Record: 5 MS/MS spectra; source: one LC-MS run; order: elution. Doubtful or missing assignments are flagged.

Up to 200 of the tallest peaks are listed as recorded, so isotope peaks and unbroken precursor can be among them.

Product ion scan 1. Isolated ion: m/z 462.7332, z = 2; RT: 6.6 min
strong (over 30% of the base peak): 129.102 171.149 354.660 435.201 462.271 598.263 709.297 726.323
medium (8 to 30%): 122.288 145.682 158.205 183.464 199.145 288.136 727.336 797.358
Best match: VVQYGC[Propionamide]GK
Certainty: 40%
What each peak is:
| m/z | ion |
|---|---|
| 435.201 | y4 |
| 598.263 | y5 +Y |
| 726.323 | y6 +Q |
| 199.145 | b2 +VV |
| 129.102 | y1-H2O |
| 709.297 | y6-NH3 |
| 171.149 | a2 |

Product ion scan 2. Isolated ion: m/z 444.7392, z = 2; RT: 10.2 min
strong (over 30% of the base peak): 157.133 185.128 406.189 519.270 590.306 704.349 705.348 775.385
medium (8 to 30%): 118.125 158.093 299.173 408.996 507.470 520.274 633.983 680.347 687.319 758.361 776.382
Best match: LANALGC[Propionamide]R
Certainty: 70%
What each peak is:
| m/z | ion |
|---|---|
| 406.189 | y3 +GC[Propionamide]R |
| 519.270 | y4 +L |
| 590.306 | y5 +A |
| 704.349 | y6 +N |
| 775.385 | y7 +A |
| 185.128 | b2 +LA |
| 299.173 | b3 +N |
| 158.093 | y1-NH3 |
| 687.319 | y6-NH3 |
| 758.361 | y7-NH3 |
| 157.133 | a2 |
| 520.274 | y4 isotope |
| 705.348 | y6 isotope |
| 776.382 | y7 isotope |

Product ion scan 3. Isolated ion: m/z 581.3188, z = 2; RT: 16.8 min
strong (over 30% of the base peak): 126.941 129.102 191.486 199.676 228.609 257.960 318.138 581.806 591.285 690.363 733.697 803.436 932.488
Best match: TKELVEIC[Propionamide]R
Certainty: 70%
What each peak is:
| m/z | ion |
|---|---|
| 591.285 | y4 |
| 690.363 | y5 +V |
| 803.436 | y6 +L |
| 932.488 | y7 +E |

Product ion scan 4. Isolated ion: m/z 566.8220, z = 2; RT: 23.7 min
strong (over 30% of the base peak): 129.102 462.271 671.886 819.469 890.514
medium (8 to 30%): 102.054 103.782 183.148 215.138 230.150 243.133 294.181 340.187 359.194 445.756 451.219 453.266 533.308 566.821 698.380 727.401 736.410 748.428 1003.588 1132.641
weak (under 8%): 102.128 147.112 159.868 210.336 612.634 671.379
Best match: EIAASKAPAFK
Certainty: 99%
Formula: C52H85N13O15
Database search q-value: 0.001
Cleavage: one end was not made by the enzyme
What each peak is:
| m/z | ion |
|---|---|
| 147.112 | y1 +K |
| 294.181 | y2 +F |
| 462.271 | y4 +PA |
| 533.308 | y5 +A |
| 748.428 | y7 +SK |
| 819.469 | y8 +A |
| 890.514 | y9 +A |
| 445.756 | y9++ |
| 1003.588 | y10 +I |
| 243.133 | b2 +EI |
| 671.379 | b7 |
| 129.102 | y1-H2O |
| 102.054 | a1 |
| 215.138 | a2 |
| 566.821 | prec++ |

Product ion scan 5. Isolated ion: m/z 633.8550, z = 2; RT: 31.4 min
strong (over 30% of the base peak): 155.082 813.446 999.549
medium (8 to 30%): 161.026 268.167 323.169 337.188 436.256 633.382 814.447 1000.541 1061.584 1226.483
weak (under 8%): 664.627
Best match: PGISVPDALIER
Certainty: 85%
Formula: C56H95N15O18
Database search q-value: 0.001
Cleavage: one end was not made by the enzyme
What each peak is:
| m/z | ion |
|---|---|
| 813.446 | y7 |
| 999.549 | y9 +SV |
| 155.082 | b2 +PG |
| 268.167 | b3 +I |
| 337.188 | b4-H2O |
| 436.256 | b5-H2O |
| 814.447 | y7 isotope |

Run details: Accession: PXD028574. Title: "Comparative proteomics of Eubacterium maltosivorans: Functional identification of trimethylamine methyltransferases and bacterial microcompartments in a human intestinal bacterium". Taxonomy: Eubacterium maltosivorans. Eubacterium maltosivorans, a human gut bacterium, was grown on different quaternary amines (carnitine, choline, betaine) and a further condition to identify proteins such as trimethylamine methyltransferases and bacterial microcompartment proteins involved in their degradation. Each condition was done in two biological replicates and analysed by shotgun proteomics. Cell pellets were sonicated, reduced (DTT), denatured (urea), alkylated (acrylamide), cleaned up by PAC on speedbeads, trypsin-digested overnight; peptides analysed by nanoLC-MS/MS on an Orbitrap Exploris 480. Conditions of this sample: material: cells; medium: basal medium with 2.5 g/L peptone and 2.5 g/L yeast extract; treatment: choline; dose: 20 mM; time: late exponential phase. Peptides were produced with trypsin as the protease. Instrument: Orbitrap Exploris 480, HCD.